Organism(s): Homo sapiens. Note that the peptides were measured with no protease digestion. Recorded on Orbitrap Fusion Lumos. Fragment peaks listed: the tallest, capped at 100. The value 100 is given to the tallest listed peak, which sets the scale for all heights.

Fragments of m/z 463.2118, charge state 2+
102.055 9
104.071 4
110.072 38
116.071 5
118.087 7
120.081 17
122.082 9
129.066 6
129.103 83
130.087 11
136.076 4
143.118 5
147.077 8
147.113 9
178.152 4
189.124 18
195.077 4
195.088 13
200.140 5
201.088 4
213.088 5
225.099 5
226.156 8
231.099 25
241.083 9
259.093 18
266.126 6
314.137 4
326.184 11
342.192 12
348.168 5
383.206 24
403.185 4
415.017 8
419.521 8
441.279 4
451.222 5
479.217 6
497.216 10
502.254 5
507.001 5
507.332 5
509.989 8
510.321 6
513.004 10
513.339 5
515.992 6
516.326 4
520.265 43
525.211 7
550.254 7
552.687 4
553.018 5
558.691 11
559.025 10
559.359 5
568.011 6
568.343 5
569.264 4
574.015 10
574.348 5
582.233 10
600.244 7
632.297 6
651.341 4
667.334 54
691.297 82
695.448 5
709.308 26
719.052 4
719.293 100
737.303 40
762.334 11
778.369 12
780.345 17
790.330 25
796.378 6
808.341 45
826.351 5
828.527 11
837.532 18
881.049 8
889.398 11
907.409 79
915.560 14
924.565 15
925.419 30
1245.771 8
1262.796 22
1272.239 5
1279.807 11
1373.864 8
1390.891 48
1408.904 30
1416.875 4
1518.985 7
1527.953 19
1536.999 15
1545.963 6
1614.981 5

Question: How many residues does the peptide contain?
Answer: Peptide length = 8 residues.

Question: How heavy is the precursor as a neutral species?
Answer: 924.409 Da, where the mass equals 2 times (m/z − 1.00728).

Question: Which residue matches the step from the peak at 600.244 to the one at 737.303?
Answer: A residue mass of 137.059, that of histidine (H), matches the observed gap of 137.059.

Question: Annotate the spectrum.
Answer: y1 at 118.09; y2 at 189.12; y3 at 326.18; y4 at 383.21; y5 at 520.27; y6 at 667.33; y7 at 796.38; b2 at 259.09; b5 at 600.24; b6 at 737.30; b7 at 808.34; y7-H2O at 778.37; b2-H2O at 241.08; b4-H2O at 525.21; b5-H2O at 582.23; b6-H2O at 719.29; b7-H2O at 790.33; a1 at 102.06; a2 at 231.10; a6 at 709.31; a7 at 780.35; precursor at 925.42; internal GHA at 266.13; internal HGHA at 403.19; internal FHGH at 479.22; imm(H) at 110.07; imm(F) at 120.08

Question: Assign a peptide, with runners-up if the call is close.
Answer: EEFHGHAV [very high]

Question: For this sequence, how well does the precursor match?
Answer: Theory gives m/z 463.2118; the error is then +0.1 ppm.

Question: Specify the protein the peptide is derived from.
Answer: Chaperone Ric-8A (RIC8A, Q9NPQ8), residues 269 to 276.